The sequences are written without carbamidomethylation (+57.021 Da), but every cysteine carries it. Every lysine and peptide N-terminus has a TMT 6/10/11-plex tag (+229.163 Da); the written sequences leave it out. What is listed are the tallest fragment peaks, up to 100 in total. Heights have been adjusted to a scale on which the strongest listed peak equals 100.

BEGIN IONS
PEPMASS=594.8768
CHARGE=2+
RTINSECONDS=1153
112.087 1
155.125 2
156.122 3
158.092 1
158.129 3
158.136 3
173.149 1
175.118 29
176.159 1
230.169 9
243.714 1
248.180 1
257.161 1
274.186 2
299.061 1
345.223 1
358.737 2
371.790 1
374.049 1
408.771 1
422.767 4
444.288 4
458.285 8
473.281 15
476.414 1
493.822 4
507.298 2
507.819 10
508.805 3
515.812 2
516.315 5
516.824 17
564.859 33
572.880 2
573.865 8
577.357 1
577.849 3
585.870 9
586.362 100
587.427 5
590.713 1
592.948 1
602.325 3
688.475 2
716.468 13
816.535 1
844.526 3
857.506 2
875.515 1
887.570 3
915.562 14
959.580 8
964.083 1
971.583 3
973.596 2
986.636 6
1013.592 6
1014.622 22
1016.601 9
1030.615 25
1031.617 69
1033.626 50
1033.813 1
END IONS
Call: KEAGLGR
How sure: moderate, 65%
Measured neutral mass: 1187.739 Da
Peak annotations: 112.087 immonium R-NH3, 158.092 y1-NH3, 175.118 y1, 230.169 intact tag, 345.223 y3, 422.767 b4^2+, 473.281 y5, 507.819 b6^2+, 585.870 precursor-H2O^2+, 586.362 precursor-NH3^2+, 587.427 b1, 602.325 y6, 688.475 a2, 716.468 b2, 816.535 a4, 844.526 b4, 986.636 a6, 1014.622 b6

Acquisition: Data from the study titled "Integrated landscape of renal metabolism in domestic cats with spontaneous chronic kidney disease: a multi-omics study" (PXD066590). The sample material stems from Felis catus. The peptides result from digestion with trypsin. Measured on Orbitrap Fusion Lumos.